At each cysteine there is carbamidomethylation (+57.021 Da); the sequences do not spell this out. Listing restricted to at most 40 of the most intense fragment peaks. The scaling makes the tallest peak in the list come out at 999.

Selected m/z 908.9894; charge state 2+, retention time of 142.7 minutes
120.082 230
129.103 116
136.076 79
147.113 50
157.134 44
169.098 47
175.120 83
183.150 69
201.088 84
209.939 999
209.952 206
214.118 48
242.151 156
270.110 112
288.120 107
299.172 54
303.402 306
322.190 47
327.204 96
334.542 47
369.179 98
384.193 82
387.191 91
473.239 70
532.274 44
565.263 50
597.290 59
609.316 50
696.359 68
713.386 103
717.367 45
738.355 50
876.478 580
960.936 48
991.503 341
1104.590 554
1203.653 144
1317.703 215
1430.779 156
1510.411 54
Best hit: AESVLNVIDGPITWFR [almost certain]
Mods: none
Fragment annotation:
120.082 230 immonium F
129.103 116 unassigned
136.076 79 unassigned
147.113 50 unassigned
157.134 44 unassigned
169.098 47 unassigned
175.120 83 y(1)
183.150 69 unassigned
201.088 84 b(2)
209.939 999 unassigned
209.952 206 unassigned
214.118 48 int NV
242.151 156 unassigned
270.110 112 b(3)-H2O
288.120 107 b(3)
299.172 54 unassigned
303.402 306 unassigned
322.190 47 y(2)
327.204 96 int VLN
334.542 47 unassigned
369.179 98 b(4)-H2O
384.193 82 unassigned
387.191 91 b(4)
473.239 70 unassigned
532.274 44 unassigned
565.263 50 unassigned
597.290 59 b(6)-NH3
609.316 50 y(4)
696.359 68 b(7)-NH3
713.386 103 b(7)
717.367 45 unassigned
738.355 50 unassigned
876.478 580 y(7)
960.936 48 unassigned
991.503 341 y(8)
1104.590 554 y(9)
1203.653 144 y(10)
1317.703 215 y(11)
1430.779 156 y(12)
1510.411 54 unassigned

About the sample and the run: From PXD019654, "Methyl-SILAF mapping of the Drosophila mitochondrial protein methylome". The biological source of the sample is Drosophila melanogaster. Cleavage enzyme: trypsin. Acquired with HCD fragmentation.